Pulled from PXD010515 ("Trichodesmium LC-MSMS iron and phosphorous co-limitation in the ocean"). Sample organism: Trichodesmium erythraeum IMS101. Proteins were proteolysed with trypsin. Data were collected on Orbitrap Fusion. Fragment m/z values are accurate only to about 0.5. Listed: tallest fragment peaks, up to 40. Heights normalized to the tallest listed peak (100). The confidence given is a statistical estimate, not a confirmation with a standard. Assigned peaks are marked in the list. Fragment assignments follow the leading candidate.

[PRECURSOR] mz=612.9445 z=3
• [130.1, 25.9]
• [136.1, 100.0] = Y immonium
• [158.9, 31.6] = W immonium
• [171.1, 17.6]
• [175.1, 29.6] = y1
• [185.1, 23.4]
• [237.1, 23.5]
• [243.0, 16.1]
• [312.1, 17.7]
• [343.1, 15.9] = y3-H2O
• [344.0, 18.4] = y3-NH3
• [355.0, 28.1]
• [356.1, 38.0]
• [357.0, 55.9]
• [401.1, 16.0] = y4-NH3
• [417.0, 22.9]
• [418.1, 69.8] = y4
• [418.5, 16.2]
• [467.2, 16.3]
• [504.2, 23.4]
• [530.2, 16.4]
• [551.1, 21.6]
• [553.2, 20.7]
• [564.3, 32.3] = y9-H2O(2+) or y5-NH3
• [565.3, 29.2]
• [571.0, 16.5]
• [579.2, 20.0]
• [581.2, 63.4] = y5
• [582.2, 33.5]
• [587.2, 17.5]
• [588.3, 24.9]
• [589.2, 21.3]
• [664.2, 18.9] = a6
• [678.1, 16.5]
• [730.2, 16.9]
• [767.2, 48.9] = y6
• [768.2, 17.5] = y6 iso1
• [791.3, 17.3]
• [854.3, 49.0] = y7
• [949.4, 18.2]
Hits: {"FSNLETYQSWYGGER": "90%"}
Modifications: none | Matched intensity: 45% | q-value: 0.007